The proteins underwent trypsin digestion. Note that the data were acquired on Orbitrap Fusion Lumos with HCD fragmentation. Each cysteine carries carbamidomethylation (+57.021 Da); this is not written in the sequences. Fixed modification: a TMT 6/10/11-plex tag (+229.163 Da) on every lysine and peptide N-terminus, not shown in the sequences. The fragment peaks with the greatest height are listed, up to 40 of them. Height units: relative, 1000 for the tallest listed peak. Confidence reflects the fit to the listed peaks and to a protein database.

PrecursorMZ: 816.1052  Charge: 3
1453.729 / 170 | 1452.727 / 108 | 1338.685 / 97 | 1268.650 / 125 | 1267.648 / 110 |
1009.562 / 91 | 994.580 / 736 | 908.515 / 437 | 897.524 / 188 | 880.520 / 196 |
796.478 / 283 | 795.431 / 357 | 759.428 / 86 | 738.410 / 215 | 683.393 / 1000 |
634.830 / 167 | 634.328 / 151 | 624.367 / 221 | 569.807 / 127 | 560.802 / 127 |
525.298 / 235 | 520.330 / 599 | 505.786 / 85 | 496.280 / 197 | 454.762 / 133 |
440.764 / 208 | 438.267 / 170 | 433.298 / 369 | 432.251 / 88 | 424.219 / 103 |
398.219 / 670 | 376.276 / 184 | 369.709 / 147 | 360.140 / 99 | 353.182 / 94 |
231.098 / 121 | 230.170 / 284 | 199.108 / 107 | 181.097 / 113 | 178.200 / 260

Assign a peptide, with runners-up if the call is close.
1. AHSVNGITEEANPTIYSGK, 99%

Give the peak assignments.
y4 = 683.393; y7 = 994.580; b6++ = 398.219; y3 = 520.330; b7 = 908.515; y2 = 433.298; b6 = 795.431; whole tag = 230.170; y5 = 796.478; b3 = 525.298; b4 = 624.367; b5 = 738.410; b8-H2O++ = 496.280; a7 = 880.520; y6 = 897.524; y1 = 376.276; b12 M+1 = 1453.729; b2 = 438.267; b10++ M+1 = 634.830; b10++ = 634.328; b5++ = 369.709; b7++ = 454.762; b9-H2O++ = 560.802; b9++ = 569.807; b10 M+1 = 1268.650; internal-TE = 231.098; internal-PT-H2O = 181.097; b10 = 1267.648; b12 = 1452.727; internal-PT = 199.108; internal-TEE = 360.140; b11 = 1338.685; b8 = 1009.562

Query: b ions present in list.
b2, b3, b4, b5, b6, b7, b8, b9, b10, b11 and b12.

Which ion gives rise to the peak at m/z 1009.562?
At m/z 1009.562 the ion is b8, which denotes the first 8 residues (AHSVNGIT), charge 1+.

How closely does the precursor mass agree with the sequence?
The m/z calculates to 816.1041, so the error is +1.3 ppm.